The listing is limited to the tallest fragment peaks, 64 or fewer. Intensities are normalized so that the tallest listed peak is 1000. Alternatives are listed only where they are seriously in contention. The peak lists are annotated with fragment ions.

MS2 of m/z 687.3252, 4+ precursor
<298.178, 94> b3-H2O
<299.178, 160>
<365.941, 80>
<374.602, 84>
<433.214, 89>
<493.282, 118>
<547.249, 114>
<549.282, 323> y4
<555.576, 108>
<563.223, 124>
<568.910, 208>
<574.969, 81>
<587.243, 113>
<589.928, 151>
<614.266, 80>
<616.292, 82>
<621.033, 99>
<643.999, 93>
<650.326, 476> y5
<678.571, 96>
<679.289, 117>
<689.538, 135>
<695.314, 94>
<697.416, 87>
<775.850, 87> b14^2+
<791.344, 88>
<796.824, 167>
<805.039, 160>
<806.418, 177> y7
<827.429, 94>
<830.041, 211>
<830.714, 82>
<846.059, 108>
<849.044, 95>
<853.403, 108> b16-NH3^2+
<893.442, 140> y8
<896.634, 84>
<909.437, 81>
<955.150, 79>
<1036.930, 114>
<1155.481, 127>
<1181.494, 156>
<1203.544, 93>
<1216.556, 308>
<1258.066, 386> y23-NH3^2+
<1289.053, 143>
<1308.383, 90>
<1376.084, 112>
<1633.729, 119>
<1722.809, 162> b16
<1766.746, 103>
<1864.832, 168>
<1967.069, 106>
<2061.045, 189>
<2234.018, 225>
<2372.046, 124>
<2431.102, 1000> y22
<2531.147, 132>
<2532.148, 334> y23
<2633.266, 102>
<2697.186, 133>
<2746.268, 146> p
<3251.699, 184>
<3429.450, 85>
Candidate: LTTPTYGDLNHLVSATMSGVTTC[Carbamidomethyl]LR plus a calcium ion in place of two protons (+37.947 Da), site not determined [40%]
Observed mass: 2745.272 Da

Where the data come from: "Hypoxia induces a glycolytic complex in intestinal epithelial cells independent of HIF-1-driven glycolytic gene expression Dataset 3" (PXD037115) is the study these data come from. Sample species: Homo sapiens. The sample: strain: Caco-2; material: cells. Digestion: trypsin. Instrument = Q Exactive. The software merged each recognised isotope cluster into one peak at charge 1.